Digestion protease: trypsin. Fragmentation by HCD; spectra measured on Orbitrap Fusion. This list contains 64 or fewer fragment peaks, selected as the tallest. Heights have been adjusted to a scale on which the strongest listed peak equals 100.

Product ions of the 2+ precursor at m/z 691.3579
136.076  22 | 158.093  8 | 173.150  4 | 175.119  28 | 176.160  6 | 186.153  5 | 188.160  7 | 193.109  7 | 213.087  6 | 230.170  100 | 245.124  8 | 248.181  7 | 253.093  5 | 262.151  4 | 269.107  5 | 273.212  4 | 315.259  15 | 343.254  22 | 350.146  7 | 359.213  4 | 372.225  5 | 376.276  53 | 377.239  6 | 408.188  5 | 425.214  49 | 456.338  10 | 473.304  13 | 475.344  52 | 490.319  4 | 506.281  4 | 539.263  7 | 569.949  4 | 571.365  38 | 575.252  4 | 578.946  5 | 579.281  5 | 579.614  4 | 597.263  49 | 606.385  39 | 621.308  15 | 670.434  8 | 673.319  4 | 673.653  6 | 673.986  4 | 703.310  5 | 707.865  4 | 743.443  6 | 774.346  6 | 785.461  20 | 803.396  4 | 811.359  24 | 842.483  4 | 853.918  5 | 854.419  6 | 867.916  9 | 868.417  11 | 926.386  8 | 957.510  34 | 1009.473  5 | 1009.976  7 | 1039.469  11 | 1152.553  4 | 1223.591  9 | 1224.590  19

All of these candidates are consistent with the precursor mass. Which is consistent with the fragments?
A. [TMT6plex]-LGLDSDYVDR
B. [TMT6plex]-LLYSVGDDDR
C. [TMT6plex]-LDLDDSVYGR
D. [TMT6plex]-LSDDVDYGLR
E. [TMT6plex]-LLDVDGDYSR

E, that is, [TMT6plex]-LLDVDGDYSR. b and y ions with a match: 3 for A, 5 for B, 5 for C, 3 for D and 14 for E.

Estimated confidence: 90%
Peak annotations:
whole tag: 230.17
y5: 597.26
y3: 425.21
b3: 571.37
b7: 957.51
y1: 175.12
y7: 811.36
b1: 343.25
Y immonium: 136.08
b5: 785.46
a1: 315.26
y9: 1039.47
b2: 456.34
y8: 926.39
b4: 670.43
y2-17: 245.12
y1-17: 158.09
y3-17: 408.19
b6: 842.48
y2: 262.15